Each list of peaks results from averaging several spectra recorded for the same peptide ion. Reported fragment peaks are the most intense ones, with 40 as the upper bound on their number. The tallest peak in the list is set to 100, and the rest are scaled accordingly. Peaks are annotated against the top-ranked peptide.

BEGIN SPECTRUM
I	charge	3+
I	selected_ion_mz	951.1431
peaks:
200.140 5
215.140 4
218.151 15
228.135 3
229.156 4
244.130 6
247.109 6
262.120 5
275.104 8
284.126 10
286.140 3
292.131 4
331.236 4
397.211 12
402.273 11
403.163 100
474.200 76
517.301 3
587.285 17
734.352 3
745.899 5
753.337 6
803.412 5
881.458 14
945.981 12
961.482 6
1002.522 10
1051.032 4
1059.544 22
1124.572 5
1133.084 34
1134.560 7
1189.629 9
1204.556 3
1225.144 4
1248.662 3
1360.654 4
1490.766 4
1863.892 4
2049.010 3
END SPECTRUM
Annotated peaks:
218.15	y2 +AK
331.24	y3 +I
402.27	y4 +A
517.30	y5 +D
1248.66	y11
745.90	y13++ +LE
803.41	y14++ +D
881.46	y16++ +GV
945.98	y17++ +E
1002.52	y18++ +L
1059.54	y19++ +N
1133.08	y20++ +F
1189.63	y21++ +L
1225.14	y22++ +A
275.10	b2 +Q[Gln->pyro-Glu]Y
403.16	b3 +Q
474.20	b4 +A
587.29	b5 +L
734.35	b6 +F
961.48	b8 +NL
200.14	y2-H2O
1051.03	y19-NH3++
1124.57	y20-NH3++
247.11	a2
228.14	int. NL
262.12	int. FN
286.14	int. EGV
292.13	int. YQ
Matches:
- Q[Gln->pyro-Glu]YQALFNLEGVDLEFRDEALDAIAK, firm
Modifications: cyclisation to pyroglutamate on Q1 | Explained intensity: 86% | Backbone bonds with an ion: 15 of 24 | Protein's organism: Escherichia coli | Residues whose order the peaks leave open: Q1-Y2, G10-V11, L13-E14, F15-L20, A24-K25

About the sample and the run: Taxonomy: Escherichia coli. The peptide ions were fragmented by HCD.